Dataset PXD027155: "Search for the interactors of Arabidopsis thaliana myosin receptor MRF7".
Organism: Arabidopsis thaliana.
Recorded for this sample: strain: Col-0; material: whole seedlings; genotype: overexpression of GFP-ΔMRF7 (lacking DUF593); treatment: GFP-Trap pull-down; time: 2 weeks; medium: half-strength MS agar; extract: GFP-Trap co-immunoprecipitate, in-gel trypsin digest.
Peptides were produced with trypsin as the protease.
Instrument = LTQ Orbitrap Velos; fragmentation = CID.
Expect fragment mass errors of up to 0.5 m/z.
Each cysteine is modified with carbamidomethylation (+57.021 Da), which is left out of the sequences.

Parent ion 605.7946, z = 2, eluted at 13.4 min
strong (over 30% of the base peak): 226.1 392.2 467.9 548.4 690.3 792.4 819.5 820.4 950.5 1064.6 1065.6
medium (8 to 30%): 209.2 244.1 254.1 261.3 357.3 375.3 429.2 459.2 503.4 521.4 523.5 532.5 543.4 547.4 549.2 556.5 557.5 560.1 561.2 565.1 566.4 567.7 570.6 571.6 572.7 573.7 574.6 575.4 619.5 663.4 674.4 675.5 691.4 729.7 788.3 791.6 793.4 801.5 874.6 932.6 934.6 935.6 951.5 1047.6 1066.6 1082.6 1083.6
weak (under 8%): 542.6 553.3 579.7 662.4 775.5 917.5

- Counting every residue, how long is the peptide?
  10 amino acid residues.

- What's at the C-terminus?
  Lysine, symbol K.

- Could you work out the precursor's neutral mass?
  A neutral mass of 1209.575 Da follows from (m/z − 1.00728) × 2.

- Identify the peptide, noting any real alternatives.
  FLDNEANM(+15.99)IK, probability 90%

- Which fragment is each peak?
  - y8, 950.5
- b6, 690.3
- b9, 1064.6
- b2, 261.3
- y9^2+, 532.5
- b6 M+1, 691.4
- b5, 619.5
- y4, 521.4
- y4-18, 503.4
- b9-17, 1047.6
- a6, 662.4